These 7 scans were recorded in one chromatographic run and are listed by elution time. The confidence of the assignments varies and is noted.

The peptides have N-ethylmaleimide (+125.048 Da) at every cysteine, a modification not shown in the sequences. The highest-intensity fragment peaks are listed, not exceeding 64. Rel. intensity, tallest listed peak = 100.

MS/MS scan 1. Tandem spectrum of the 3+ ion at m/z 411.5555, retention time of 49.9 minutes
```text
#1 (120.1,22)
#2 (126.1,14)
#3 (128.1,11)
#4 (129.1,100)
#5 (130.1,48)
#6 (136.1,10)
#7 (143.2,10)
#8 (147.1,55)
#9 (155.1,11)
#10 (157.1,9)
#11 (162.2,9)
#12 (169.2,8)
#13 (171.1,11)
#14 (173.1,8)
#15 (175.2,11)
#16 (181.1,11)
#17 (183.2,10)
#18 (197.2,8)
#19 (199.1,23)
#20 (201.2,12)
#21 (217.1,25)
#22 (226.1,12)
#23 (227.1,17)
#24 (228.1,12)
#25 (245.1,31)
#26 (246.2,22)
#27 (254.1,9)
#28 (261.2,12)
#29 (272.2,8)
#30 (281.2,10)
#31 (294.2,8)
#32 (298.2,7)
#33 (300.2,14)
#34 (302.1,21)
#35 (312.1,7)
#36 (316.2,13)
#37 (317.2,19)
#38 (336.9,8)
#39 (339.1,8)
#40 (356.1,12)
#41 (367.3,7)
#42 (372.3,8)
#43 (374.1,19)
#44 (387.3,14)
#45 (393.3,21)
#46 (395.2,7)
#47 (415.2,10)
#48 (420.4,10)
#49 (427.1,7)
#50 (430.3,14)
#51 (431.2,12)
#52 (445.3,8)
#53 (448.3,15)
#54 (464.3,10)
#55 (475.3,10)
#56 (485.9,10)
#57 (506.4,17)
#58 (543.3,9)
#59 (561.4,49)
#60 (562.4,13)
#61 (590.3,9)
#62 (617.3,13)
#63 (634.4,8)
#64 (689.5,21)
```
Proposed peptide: (+42.01)-SDEAVKPFGLK (65%) or something else (35%)
Measured neutral mass: 1231.645 Da
Peak identities:
120.1: F immonium
129.1: y1-H2O
147.1: y1
217.1: a2
227.1: b2-H2O
245.1: b2
272.2: y5-H2O 2+
281.2: y5 2+
300.2: y3-NH3
317.2: y3
356.1: b3-H2O
374.1: b3
427.1: b4-H2O
430.3: y8 2+
445.3: b4
464.3: y4
561.4: y5
562.4: y5 isotope
689.5: y6

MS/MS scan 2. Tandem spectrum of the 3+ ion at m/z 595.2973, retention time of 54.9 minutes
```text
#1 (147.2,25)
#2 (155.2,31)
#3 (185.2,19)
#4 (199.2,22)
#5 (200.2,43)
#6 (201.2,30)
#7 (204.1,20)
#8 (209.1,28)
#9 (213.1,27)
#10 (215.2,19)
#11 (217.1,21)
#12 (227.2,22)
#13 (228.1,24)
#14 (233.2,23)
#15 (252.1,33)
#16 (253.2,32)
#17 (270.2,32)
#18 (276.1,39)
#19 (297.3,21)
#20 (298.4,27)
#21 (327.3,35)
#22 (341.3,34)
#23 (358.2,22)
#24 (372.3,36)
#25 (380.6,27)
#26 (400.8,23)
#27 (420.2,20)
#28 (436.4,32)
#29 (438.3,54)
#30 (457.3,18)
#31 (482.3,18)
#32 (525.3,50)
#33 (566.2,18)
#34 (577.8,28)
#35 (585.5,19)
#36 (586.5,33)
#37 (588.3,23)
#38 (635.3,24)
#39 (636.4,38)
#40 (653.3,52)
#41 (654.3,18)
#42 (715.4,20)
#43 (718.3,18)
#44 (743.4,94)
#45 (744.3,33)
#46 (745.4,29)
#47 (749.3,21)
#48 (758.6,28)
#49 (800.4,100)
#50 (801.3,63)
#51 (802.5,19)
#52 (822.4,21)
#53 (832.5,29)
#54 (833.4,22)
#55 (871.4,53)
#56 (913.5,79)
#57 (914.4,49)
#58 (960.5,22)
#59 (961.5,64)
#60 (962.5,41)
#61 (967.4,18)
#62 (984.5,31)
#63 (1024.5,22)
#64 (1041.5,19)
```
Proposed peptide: (+26.02)-DKPDNFQLFQSPHGK (80%) or something else (20%)
Measured neutral mass: 1782.870 Da
Peak identities:
147.2: y1
204.1: y2
252.1: b2-H2O
270.2: b2
327.3: y6 2+
341.3: y3
372.3: b6 2+
400.8: y7 2+
420.2: y4-H2O
436.4: b7 2+
438.3: y4
457.3: y8 2+
482.3: b4
525.3: y5
566.2: b9 2+
635.3: y6-H2O
653.3: y6
654.3: y6 isotope
743.4: b6
744.3: b6 isotope
800.4: y7
801.3: y7 isotope
871.4: b7
913.5: y8
914.4: y8 isotope
984.5: b8
1024.5: y9-NH3
1041.5: y9

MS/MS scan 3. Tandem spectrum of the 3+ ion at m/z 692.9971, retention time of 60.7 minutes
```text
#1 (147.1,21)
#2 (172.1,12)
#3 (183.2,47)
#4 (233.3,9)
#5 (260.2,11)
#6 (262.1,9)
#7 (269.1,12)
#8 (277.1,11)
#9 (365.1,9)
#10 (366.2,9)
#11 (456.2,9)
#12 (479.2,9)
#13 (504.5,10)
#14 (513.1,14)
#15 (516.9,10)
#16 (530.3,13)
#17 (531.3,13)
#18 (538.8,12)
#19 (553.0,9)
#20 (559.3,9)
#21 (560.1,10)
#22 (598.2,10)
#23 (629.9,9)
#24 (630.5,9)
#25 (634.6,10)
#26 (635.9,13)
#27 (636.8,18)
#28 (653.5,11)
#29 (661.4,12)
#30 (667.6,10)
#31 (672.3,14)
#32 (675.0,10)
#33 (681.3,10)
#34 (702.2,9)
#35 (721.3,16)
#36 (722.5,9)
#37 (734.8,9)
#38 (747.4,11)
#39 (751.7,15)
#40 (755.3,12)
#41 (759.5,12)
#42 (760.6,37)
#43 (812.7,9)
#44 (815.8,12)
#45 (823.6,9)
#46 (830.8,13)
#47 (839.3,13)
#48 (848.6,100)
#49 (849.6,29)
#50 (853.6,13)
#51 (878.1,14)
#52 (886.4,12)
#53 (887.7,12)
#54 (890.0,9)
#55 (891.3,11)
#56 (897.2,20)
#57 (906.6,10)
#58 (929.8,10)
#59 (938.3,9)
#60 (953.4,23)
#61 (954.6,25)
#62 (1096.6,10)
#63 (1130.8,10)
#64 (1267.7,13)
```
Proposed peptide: GNPICSLHDQGAGGN(+0.98)GNVLK (90%) or GNPICSLHDQGAGGNGN(+0.98)VLK (5%)
The fragments leave the site open.
Precursor mass error: +0.0 ppm
Measured neutral mass: 2075.969 Da
Residues the ladder does not order: G1-N2, S6-L7, D9-A12, G14-N15, G16-V18
Peak identities (best match):
147.1: y1
172.1: b2
260.2: y2
269.1: b3
530.3: y5
634.6: y13 2+
702.2: y7
734.8: y15 2+
759.5: y8
848.6: y16 2+
953.4: y18 2+
1130.8: y12
1267.7: y13

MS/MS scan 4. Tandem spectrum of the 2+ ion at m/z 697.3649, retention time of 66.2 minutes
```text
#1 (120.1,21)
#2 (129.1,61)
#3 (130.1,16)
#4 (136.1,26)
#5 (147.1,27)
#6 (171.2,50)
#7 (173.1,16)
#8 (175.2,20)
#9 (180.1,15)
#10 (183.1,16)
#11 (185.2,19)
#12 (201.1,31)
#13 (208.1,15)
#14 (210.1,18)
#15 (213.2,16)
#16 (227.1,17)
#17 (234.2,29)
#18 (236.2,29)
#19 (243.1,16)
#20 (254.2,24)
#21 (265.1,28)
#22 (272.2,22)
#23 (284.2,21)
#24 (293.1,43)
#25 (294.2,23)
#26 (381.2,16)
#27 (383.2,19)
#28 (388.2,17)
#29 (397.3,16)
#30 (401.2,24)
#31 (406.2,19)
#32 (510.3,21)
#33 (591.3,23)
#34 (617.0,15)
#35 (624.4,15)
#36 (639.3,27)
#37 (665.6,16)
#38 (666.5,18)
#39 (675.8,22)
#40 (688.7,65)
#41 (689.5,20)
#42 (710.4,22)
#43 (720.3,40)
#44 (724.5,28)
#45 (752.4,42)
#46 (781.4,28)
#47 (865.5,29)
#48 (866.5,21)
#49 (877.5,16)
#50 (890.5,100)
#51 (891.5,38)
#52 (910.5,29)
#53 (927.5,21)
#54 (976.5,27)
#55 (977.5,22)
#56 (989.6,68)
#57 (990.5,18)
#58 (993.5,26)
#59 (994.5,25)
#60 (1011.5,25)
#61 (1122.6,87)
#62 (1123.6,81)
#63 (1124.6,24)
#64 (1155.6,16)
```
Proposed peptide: (+42.01)-TKEQILEEFSK (80%) or something else (20%)
Measured neutral mass: 1392.715 Da
Peak identities:
120.1: F immonium
129.1: y1-H2O
147.1: y1
234.2: y2
254.2: b2-H2O
272.2: b2
381.2: y3
383.2: b3-H2O
401.2: b3
510.3: y4
624.4: b5-H2O
639.3: y5
688.7: p-H2O 2+
752.4: y6
865.5: y7
976.5: y8-NH3
993.5: y8
1122.6: y9

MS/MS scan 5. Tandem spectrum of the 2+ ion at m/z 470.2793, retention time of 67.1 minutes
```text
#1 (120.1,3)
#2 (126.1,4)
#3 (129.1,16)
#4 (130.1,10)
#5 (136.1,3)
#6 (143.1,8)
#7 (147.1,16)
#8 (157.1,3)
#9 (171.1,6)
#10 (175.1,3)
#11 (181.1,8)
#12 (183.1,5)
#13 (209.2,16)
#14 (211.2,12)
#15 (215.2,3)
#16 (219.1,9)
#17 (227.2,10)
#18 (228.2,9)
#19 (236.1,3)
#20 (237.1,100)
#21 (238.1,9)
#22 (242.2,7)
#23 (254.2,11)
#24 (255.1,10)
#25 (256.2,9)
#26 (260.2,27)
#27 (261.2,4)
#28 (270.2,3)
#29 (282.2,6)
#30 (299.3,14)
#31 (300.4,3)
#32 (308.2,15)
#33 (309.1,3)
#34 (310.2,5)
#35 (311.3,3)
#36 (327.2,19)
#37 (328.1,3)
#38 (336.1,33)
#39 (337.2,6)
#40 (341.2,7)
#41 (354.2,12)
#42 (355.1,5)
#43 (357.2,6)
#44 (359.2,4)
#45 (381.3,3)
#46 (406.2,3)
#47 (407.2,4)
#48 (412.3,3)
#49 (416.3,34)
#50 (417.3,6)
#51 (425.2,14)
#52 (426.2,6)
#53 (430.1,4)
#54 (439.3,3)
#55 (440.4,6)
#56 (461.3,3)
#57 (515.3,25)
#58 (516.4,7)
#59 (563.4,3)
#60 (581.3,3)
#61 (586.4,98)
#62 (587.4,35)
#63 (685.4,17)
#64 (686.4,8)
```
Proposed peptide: (+42.01)-VLLGVGDPK (90%)
Precursor mass error: +0.4 ppm
Measured neutral mass: 938.544 Da
Residues the ladder does not order: V1-L2, L3-G4, D7-P8
Peak identities:
129.1: y1-H2O
147.1: y1
227.2: a2 or y2-NH3
237.1: b2-H2O
341.2: y3-H2O
359.2: y3
407.2: b4-H2O
416.3: y4
417.3: y4 isotope
425.2: b4
515.3: y5
516.4: y5 isotope
563.4: b6-H2O
581.3: b6
685.4: y7
686.4: y7 isotope

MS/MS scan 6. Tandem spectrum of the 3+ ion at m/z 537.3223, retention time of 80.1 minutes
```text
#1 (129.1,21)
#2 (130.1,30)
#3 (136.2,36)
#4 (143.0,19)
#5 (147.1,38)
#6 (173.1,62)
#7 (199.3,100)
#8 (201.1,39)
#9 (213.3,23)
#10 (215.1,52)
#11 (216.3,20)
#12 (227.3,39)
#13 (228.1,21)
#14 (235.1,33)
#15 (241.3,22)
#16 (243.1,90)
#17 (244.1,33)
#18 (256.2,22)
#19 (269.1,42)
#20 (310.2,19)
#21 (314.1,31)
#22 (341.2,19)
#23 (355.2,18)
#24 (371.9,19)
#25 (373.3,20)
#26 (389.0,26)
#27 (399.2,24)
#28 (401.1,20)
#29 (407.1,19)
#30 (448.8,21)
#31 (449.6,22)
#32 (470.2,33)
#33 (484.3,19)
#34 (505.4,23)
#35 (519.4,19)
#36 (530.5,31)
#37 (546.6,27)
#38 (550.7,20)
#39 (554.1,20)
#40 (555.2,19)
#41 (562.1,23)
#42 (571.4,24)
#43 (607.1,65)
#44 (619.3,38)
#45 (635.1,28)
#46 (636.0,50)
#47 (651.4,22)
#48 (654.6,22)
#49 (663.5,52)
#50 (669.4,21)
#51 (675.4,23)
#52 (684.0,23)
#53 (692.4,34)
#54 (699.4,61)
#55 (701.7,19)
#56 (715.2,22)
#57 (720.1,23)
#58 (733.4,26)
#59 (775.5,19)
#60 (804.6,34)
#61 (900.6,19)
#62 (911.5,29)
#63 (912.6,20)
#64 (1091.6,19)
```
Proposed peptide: (+26.02)-AEKVTEKVVVKPEK (85%) or something else (15%)
Precursor mass error: +0.0 ppm
Measured neutral mass: 1608.945 Da
Residues the ladder does not order: A1-E2, V4-K7, V9-K11, P12-E13
Peak identities:
129.1: y1-H2O
147.1: y1
199.3: a2
227.3: b2
355.2: b3
373.3: y3
407.1: b7 2+
484.3: y4-NH3
619.3: b11 2+
692.4: y12 2+
699.4: y6
911.5: b8
912.6: b8 isotope
1091.6: b10-H2O

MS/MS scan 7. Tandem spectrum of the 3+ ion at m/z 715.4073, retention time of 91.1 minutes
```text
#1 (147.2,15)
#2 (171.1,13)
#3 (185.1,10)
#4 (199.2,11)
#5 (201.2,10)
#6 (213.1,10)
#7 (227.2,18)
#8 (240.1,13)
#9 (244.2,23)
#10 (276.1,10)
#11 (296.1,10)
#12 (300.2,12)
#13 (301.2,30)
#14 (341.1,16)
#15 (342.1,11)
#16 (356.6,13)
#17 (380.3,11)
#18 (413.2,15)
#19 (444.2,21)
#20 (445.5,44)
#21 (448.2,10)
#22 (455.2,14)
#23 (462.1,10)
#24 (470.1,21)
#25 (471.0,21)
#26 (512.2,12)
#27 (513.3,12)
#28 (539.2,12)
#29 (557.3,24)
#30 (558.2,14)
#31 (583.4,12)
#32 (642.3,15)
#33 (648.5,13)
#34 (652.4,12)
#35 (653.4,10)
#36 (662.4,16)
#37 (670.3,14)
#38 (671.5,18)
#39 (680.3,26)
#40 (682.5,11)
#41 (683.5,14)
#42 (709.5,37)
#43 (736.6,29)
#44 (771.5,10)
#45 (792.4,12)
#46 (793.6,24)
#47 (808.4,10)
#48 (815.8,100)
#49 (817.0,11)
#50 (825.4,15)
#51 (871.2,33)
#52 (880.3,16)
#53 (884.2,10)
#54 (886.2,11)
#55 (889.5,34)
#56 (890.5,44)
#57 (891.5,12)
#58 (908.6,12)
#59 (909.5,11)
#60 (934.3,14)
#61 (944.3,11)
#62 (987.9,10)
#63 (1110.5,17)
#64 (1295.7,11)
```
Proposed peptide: (+42.01)-NTKEPPLSLTIHLTSPVVR (65%) or something else (35%)
Measured neutral mass: 2143.200 Da
Peak identities:
240.1: b2-H2O
455.2: b8 2+ or y8 2+
470.1: y4
539.2: y5-H2O
557.3: y5
662.4: y12 2+
771.5: y7
815.8: y15 2+
871.2: y16-H2O 2+
880.3: y16 2+
890.5: y8-H2O
891.5: y8-H2O isotope
908.6: y8
944.3: y17 2+

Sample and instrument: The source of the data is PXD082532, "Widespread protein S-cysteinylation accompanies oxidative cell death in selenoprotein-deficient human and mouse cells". The study covers Homo sapiens and Mus musculus. The study asks whether disrupting selenocysteine metabolism upstream of GPX4 drives oxidative cell death, measuring protein S-cysteinylation. PSTK-knockout human HT-1080 cells and Txnrd1-knockout mouse Pfa1 cells were treated with or without buthionine sulfoximine to deplete glutathione, in the presence of liproxstatin-1, and cysteinylated, NEM-capped and unmodified cysteines were quantified in the same run. The peptides result from digestion with trypsin. Spectra were recorded on Orbitrap Fusion Lumos using HCD fragmentation. Fragment tolerance: 0.5 m/z.